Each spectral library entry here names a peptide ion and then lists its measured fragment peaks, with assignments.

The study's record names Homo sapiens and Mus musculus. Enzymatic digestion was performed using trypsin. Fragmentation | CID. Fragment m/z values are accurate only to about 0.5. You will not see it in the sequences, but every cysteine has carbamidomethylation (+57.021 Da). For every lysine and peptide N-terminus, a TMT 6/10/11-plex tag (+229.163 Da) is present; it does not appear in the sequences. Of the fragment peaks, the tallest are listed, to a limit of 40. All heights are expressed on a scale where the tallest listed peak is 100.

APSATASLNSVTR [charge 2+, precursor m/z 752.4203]
-----
230.1	13
273.3	11 a1
301.2	26 b1
485.3	3 b3
490.3	2
556.3	6 b4
565.3	2
576.2	2 y5
602.3	3 y12^2
657.3	5 b5
713.5	3
719.6	5
721.4	3
728.3	5 b6
730.4	9
731.2	3
735.1	3
737.3	3
743.6	16 precursor-18^2
776.4	7 y7
797.3	2
815.4	4 b7
847.7	7
910.4	2 b8-18
928.5	5 b8
948.5	6 y9
1019.5	3 y10
1042.6	4 b9
1106.5	3 y11
1185.6	2 y12-18
1186.5	3 y12-17
1203.8	100 y12
1274.7	7
1329.7	4 b12
1330.5	2 b12+i
1345.8	6
1346.7	8
1347.8	4
1348.8	7
1349.7	3
-----
Probability: 99%

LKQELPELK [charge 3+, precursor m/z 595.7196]
-----
230.2	7
347.1	5
358.1	6
376.2	17 y1
377.3	5 y1+i
415.0	9 y5^2 or b3^2
439.7	5
454.2	4
465.3	9
477.3	5
478.7	7
479.3	81 y6^2 or b4^2
480.0	5
489.4	9 y2
521.9	21
536.0	100 b5^2
568.4	8
574.0	7
587.0	8
590.1	7
618.5	12 y3
623.3	31
629.5	4
648.9	13 b7^2
654.6	7
672.5	10 a2
695.8	5
705.5	8 b8^2
714.3	5
715.4	62 y4
716.4	8 y4+i
721.8	6 y8^2
778.6	7
805.3	6
806.1	4
814.5	81
815.8	22
816.6	6
828.4	17 y5 or b3
1034.5	6
-----
Probability: 99%

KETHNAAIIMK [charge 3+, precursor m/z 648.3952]
-----
358.8	5 b2^2
376.3	15 y1
446.9	5
463.7	9
477.7	16 b4^2
507.3	34 y2
508.3	5 y2+i
520.9	9
535.0	32 b5^2
548.2	5
556.3	7
570.4	70 b6^2
571.1	5
591.9	11
593.3	5
606.0	100 b7^2
619.5	5
620.4	46 y3
621.5	8 y3+i
625.4	6
626.1	8
633.8	6
642.7	16 precursor-18^3
662.5	65 b8^2
716.3	5
717.4	6
719.0	43 b9^2
719.8	31
733.6	30 y4
765.0	5
765.8	8
784.6	6 b10^2
804.4	25 y5
805.3	5 y5+i
857.9	7
875.6	11 y6
893.3	38
894.3	9
895.1	13
989.6	7 y7
-----
Probability: 99%

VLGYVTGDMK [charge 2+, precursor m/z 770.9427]
-----
329.2	30 b1
343.3	20
376.3	17 y1
442.3	22 b2
456.4	37
499.4	34 b3
507.3	100 y2
555.3	27
558.1	15
588.3	22
634.7	20
650.6	14
654.5	32
659.2	15
662.3	31 b4
679.4	19 y4
714.1	16
724.4	29
748.2	15
748.9	27
755.1	27
756.4	21
758.6	18
761.9	55 precursor-18^2
780.4	31 y5
817.6	42
850.5	27
879.4	34 y6
882.1	19
887.3	19
938.0	14
986.5	25
1027.2	23
1034.4	94 b8
1035.6	22 b8+i
1099.7	38 y8
1198.7	26
1212.6	58 y9
1383.8	36
1386.7	15
-----
Probability: 99%

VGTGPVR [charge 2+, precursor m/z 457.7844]
-----
158.0	13 y1-17
175.2	57 y1
176.3	7
230.2	42
299.2	5
301.2	25 a1
321.3	7
329.2	28 b1
354.2	13 y3-17
356.8	5
371.1	7 y3
386.3	9 b2
394.5	6
411.0	6
427.0	11
428.2	9
435.9	35
436.8	16
443.4	4
448.7	42 precursor-18^2
449.4	4
487.4	13 b3
526.4	7 b4-18
544.3	86 b4
545.3	6 b4+i
585.5	4
586.4	57 y6
587.4	5 y6+i
641.2	5 b5
685.2	17
712.4	48
713.4	8
739.4	5
740.4	100 b6
741.4	12 b6+i
756.4	42
757.4	42
758.5	43
759.4	18
760.3	29
-----
Probability: 99%